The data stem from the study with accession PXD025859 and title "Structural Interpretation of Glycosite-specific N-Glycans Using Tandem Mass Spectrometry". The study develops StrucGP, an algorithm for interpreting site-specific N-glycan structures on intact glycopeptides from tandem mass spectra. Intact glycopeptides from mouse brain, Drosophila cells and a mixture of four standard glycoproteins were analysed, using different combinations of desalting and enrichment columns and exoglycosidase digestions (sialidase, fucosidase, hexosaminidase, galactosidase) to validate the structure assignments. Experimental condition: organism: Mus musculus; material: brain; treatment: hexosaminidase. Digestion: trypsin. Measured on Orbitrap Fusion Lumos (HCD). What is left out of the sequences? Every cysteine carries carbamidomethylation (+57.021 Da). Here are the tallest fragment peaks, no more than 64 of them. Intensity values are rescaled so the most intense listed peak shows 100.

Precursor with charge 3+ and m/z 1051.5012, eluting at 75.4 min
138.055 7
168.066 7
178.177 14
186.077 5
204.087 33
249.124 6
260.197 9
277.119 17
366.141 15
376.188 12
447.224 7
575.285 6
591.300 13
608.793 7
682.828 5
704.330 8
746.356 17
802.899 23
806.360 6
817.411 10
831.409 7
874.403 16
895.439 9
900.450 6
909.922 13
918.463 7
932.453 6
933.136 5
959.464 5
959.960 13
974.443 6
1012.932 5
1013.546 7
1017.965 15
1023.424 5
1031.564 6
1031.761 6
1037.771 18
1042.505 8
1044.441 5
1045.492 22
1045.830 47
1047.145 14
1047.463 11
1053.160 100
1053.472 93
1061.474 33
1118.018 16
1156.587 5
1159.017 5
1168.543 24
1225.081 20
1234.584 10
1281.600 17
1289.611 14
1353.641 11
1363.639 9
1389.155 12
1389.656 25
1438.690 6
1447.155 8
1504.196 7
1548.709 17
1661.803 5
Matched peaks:
| m/z | ion |
|---|---|
| 260.197 | y2 +LK |
| 591.300 | y5 +SED |
| 1234.584 | y11 |
| 1548.709 | y14 +GQE |
| 1042.505 | y18^2 |
| 932.453 | b8 |
| 608.793 | b10^2 +HF |
| 1363.639 | b11 +F |
| 746.356 | b12^2 +Q |
| 802.899 | b13^2 +I |
| 1661.803 | b14 +G |
| 831.409 | b14^2 |
| 895.439 | b15^2 +Q |
| 959.960 | b16^2 +E |
| 1281.600 | b22^2 |
| 1447.155 | b25^2 +SED |
| 1045.492 | precursor-H2O^3 |
| 1045.830 | precursor-NH3^3 |
Assignment: RPYADESLHFFQIGQESNEEAISEDLK - firm, 99%
Modifications: none; Chemical formula: C138H206N36O49; Precursor error: +2.6 ppm; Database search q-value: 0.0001; Protein's organism: Mus musculus; Residues whose order the peaks leave open: R1-L8, S17-I22, S23-D25, L26-K27
Looks chimeric with: FEVAQELTLSSEAPQEADSFM[Oxidation]GVESGHIK/3 at m/z 1051.50, with b2 277.119, b3 376.188, b4 447.224, b5 575.285, b6 704.330, b7 817.411, b8 918.463